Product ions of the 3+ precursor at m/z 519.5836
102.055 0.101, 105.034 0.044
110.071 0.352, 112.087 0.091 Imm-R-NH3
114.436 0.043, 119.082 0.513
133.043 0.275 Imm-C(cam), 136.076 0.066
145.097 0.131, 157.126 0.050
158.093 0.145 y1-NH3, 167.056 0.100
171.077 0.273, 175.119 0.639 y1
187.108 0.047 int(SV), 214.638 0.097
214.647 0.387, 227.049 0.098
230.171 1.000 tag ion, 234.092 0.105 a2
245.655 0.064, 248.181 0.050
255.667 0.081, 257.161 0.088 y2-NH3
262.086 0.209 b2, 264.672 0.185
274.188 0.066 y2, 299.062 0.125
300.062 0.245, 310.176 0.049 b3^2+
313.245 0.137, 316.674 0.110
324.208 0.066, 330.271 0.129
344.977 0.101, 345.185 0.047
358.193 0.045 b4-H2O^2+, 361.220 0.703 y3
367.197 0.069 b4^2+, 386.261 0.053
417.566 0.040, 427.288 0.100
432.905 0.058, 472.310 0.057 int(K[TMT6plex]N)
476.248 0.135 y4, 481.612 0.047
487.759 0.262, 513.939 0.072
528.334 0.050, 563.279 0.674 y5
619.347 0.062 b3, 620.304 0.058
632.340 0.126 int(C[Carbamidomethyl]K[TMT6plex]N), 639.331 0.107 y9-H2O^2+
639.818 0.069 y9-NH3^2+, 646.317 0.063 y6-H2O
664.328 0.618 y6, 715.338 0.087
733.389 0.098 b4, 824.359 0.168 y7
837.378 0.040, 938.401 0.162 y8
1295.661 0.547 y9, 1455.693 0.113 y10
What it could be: {"TC[Carbamidomethyl]K[TMT6plex]NC[Carbamidomethyl]TSDSVR": "99%"}
Mods: carbamidomethylation on C2, a TMT 6/10/11-plex tag on K3 and carbamidomethylation on C5
Calculated mass: 1555.7286 Da
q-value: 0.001
Source protein: Focal adhesion kinase 1 (PTK2, Q05397)
Protein positions: 455-465

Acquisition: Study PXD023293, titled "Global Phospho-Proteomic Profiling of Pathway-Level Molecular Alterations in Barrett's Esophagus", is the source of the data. Organism of origin: Homo sapiens. Sample conditions: material: esophageal biopsy; multiplexed: Barrett's esophagus, paired adjacent normal and non-Barrett's control biopsies. Protease for the digest: trypsin. The peptides were measured on Q Exactive HF-X. Fragment peaks have been charge-reduced to 1+ wherever their charge could be determined.